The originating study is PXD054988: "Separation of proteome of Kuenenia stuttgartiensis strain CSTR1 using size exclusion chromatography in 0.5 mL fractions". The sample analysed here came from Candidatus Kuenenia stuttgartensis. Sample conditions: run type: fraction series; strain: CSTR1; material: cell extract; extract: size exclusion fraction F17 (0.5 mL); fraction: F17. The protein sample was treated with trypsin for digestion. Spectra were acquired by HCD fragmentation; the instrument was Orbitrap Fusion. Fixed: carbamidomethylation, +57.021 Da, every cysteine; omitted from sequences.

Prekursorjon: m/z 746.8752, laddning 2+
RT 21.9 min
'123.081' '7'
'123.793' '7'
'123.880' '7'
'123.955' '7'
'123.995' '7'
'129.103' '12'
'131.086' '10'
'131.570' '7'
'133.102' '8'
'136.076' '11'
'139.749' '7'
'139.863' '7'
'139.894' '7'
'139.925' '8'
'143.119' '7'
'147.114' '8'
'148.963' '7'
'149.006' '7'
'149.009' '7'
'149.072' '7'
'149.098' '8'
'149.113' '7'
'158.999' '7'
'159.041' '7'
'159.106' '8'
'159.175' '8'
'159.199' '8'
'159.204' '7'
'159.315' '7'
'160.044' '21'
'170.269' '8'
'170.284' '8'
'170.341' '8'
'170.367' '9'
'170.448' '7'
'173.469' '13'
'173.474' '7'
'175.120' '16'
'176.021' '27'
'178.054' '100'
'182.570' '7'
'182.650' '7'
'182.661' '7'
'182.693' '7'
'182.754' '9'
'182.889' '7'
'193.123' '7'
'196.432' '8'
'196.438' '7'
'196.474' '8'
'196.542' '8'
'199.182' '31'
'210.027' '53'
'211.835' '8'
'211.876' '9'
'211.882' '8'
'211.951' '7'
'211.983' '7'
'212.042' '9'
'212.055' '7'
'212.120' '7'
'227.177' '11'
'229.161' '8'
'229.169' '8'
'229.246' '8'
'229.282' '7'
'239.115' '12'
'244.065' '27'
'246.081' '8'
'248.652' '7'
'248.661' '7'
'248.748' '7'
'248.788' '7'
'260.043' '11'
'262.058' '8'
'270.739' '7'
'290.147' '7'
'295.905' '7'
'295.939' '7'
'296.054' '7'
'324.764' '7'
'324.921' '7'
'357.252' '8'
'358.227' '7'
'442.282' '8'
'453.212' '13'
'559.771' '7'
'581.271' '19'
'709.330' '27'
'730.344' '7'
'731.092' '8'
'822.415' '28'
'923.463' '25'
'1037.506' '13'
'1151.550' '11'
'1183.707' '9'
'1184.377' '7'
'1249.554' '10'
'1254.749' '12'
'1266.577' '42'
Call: LLDNNTLQQYDR
Estimated confidence: almost certain
PTMs: none
Chemical formula: C63H101N19O23
Monoisotopic mass: 1491.7318 Da
Mass error: +2.7 ppm
Explained intensity: 24%
Bonds covered: 10 of 11
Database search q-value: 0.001
Protein: Zinc ribbon domain protein (KsCSTR_46720, Q1PW64)
Residues: 170-181
Neutral mass: 1491.736 Da
Stretches of unproven order: none
Identified fragments: 136.076 = immonium Y | 175.120 = y1+ | 199.182 = a2+ | 227.177 = b2+ | 290.147 = y2+ | 453.212 = y3+ | 581.271 = y4+ | 709.330 = y5+ | 822.415 = y6+ | 923.463 = y7+ | 1037.506 = y8+ | 1151.550 = y9+ | 1249.554 = y10-NH3+ | 1266.577 = y10+